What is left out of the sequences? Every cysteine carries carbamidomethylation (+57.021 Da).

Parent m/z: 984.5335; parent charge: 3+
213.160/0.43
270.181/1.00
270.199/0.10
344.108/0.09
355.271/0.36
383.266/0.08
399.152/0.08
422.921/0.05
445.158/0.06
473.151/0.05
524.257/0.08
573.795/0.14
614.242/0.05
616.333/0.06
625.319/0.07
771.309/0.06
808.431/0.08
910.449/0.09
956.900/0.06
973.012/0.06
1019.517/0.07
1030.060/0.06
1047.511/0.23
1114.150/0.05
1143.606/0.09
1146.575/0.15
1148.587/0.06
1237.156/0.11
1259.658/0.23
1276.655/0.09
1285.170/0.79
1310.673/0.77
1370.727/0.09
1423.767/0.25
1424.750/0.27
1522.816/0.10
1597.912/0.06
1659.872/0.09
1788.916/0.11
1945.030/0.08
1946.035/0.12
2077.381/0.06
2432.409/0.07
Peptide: VLGIPGEDLIGVEHVIPYLESINTFAR
Confidence in the match: strong, 90%
Alternatives: -
Modified residues: none; Chemical formula: C136H215N33O40; Calculated mass: 2950.5804 Da; Intensity explained: 66%; Bond coverage: 11 of 26; Precursor neutral mass: 2950.579 Da; Residues whose order the peaks leave open: V1-L2, P5-E7, D8-I10, G11-V12, P17-E20, S21-R27
Annotation:
270.181 → b3
1285.170 → y23(2+)
1310.673 → y11
213.160 → b2
355.271 → a4
1423.767 → y12
1946.035 → y17 M+1
1788.916 → y15
1522.816 → y13
1659.872 → y14
1276.655 → y23-NH3(2+)
1143.606 → y20(2+)
808.431 → y7
1945.030 → y17
383.266 → b4
399.152 → internal PGED
625.319 → internal PGEDLI
973.012 → y17(2+)

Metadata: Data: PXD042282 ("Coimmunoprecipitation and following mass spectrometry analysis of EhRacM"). Sample organism: Entamoeba histolytica HM-1:IMSS. Conditions of this sample: strain: HM-1:IMSS; material: trophozoites; genotype: HA-EhRacM overexpression; treatment: DSP crosslinking; medium: BIS medium; extract: anti-HA co-immunoprecipitation eluate. Digestion enzyme: trypsin. Instrument = Orbitrap Fusion Lumos.